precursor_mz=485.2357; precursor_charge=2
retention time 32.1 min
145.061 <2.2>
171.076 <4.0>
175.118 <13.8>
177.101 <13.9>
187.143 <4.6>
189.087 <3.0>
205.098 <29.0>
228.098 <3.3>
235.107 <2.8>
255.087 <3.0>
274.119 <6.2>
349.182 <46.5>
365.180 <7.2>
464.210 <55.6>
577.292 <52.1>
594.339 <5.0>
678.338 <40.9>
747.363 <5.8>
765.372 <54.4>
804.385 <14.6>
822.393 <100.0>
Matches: {"FGSTLDSSR": 0.99}
Calculated mass: 968.4563 Da
Matched intensity: 94%
Cleavages seen: 7 of 8
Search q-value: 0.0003
Observed mass: 968.457 Da
Order not shown by the fragments: none
Fragment assignments: {"y8": 822.393, "y4": 464.210, "y7": 765.372, "y5": 577.292, "y3": 349.182, "y6": 678.338, "b2": 205.098, "y8-H2O": 804.385, "a2": 177.101, "y1": 175.118, "b3-H2O": 274.119, "y7-H2O": 747.363, "internal ST-H2O": 171.076, "internal ST": 189.087, "internal GS": 145.061}

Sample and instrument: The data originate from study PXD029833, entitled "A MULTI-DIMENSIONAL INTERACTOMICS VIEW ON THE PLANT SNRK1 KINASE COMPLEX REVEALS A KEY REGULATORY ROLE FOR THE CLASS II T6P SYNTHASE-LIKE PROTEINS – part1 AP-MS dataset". The sample material stems from Arabidopsis thaliana. Protease used: trypsin.